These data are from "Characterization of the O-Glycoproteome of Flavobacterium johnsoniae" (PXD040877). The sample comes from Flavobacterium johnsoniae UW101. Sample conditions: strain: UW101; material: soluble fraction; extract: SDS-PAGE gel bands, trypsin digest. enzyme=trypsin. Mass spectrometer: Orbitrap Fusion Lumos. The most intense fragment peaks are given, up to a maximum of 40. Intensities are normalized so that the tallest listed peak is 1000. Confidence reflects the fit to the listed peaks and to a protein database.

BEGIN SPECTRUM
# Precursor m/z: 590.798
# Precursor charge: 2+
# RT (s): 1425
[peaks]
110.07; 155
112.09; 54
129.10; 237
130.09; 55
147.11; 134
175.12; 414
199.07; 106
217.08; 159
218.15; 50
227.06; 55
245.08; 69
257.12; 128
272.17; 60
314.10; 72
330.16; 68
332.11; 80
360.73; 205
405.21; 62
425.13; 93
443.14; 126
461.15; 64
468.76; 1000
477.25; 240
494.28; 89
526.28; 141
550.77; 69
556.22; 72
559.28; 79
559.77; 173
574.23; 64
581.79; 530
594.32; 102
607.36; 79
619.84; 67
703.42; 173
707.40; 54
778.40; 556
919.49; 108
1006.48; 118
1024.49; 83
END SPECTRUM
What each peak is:
  112.09 immonium R-17
  175.12 y1
  217.08 a2
  227.06 b2-18
  245.08 b2
  314.10 b3-18
  330.16 int. SEL
  332.11 b3
  360.73 y5^2
  443.14 b4-18
  461.15 b4
  468.76 y7^2
  477.25 y3-17
  494.28 y3
  526.28 y8^2
  556.22 b5-18
  574.23 b5
  581.79 prec-18^2
  607.36 y4
  703.42 y5-17
  919.49 y7-17
  1006.48 b8
ID: EDSELIYRR (0.99)
Mods: none
Elemental formula: C50H81N15O18
Calculated monoisotopic mass: 1179.5884 Da
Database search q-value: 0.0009
Source protein: Uncharacterized protein (Fjoh_0753, A5FLY1)
Taxon: Flavobacterium johnsoniae
Neutral mass: 1179.581 Da
Specificity: one end was not made by the enzyme